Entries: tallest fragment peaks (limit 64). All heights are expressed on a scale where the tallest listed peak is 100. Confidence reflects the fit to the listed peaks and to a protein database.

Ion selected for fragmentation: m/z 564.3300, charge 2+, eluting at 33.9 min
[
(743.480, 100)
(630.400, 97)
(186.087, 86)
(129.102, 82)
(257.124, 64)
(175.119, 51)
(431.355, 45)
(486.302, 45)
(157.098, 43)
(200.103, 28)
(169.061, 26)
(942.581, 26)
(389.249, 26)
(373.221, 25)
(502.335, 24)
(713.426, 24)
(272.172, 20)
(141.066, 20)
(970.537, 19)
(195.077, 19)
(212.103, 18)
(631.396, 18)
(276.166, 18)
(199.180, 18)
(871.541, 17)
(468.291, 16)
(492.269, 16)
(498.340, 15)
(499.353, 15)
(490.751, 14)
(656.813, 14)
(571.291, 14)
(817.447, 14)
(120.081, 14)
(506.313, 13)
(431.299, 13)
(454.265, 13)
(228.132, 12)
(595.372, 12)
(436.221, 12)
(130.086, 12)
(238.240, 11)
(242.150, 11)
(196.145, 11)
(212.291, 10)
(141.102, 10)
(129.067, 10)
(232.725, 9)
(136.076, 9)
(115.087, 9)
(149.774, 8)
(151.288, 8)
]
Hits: {"ANAQIQILTR": "99%"}
Formula: C48H86N16O15; Precursor error: -0.4 ppm; Bond coverage: 8 of 9; Source protein: C-type lectin domain family 4 member K (CD207, Q9UJ71); Protein positions: 133-142; Taxon: Homo sapiens; Neutral mass: 1126.645 Da
Fragment ions:
169.06: b2-NH3
175.12: y1
186.09: b2
200.10: int. AQ
242.15: int. QI
257.12: b3
276.17: y2
389.25: y3
502.34: y4
630.40: y5
743.48: y6
871.54: y7
942.58: y8

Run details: The sample analysed here came from Homo sapiens. Peptides were generated by digestion with trypsin. Dissociation method: HCD.